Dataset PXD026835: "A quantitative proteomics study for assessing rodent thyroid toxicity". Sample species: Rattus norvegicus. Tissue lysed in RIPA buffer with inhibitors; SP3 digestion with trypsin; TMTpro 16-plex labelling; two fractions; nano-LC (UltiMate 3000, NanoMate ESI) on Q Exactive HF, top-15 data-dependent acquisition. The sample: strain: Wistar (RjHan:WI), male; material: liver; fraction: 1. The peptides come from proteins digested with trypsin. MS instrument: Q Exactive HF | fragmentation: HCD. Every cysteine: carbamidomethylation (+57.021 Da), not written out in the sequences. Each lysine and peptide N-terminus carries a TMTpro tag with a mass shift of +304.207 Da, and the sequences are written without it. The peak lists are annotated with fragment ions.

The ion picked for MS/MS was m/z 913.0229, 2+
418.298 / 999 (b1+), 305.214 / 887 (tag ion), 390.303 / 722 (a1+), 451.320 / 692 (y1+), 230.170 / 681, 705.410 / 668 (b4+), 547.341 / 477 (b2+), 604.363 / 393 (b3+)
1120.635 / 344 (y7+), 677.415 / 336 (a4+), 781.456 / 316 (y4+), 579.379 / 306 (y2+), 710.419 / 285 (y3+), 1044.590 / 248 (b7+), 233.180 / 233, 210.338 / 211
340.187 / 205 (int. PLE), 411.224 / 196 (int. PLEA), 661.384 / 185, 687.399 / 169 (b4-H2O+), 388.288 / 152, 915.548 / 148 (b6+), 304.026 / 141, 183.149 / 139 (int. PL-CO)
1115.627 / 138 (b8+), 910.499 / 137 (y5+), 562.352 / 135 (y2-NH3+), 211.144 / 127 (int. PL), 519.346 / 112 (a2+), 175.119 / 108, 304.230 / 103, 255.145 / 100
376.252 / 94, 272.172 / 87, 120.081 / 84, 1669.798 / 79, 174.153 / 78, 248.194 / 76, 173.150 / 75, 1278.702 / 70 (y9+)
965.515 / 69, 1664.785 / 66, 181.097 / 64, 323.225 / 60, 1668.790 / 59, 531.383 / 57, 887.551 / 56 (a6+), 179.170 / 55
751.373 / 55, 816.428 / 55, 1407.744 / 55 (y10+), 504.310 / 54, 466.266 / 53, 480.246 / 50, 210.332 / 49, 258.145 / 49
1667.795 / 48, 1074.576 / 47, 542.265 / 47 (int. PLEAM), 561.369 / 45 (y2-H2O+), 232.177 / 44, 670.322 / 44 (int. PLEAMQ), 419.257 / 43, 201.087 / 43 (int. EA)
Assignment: IEGTPLEAMQK (99%)
Elemental formula: C68[13C]14H139N15[15N]4O24S | Theoretical neutral mass: 1824.0312 Da | Mass error: +0.0 ppm | Backbone bonds with an ion: 9 of 10 | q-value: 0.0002 | Observed mass: 1824.031 Da | Order not shown by the fragments: P5-L6